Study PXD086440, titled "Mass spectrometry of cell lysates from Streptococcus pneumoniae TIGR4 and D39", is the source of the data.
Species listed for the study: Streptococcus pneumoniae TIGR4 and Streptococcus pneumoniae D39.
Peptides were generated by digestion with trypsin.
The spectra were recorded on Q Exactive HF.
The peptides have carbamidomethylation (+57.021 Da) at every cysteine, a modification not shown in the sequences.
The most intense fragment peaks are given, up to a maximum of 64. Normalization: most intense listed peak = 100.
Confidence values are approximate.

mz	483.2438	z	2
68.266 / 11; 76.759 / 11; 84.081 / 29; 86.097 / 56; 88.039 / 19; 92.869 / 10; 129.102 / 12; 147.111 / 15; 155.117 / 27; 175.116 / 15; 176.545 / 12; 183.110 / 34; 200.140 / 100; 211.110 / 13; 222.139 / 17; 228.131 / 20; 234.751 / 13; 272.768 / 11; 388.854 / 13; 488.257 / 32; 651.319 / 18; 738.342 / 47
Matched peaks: 175.116 y1 +R; 488.257 y4 +GQQ; 651.319 y5 +Y; 738.342 y6 +S; 228.131 b2 +NL; 211.110 b2-NH3; 200.140 a2; 86.097 imm(L/I)
Match: NLSYGQQR (confidence 99%)
Mods: none; Precursor mass error: +0.4 ppm; Matched intensity: 56%; Bonds covered: 4 of 7; Protein match: Branched-chain amino acid ABC transporter, ATP-binding protein (livG, A0A0H2ZMY8); Order taken from the database: N1-L2, G5-Q7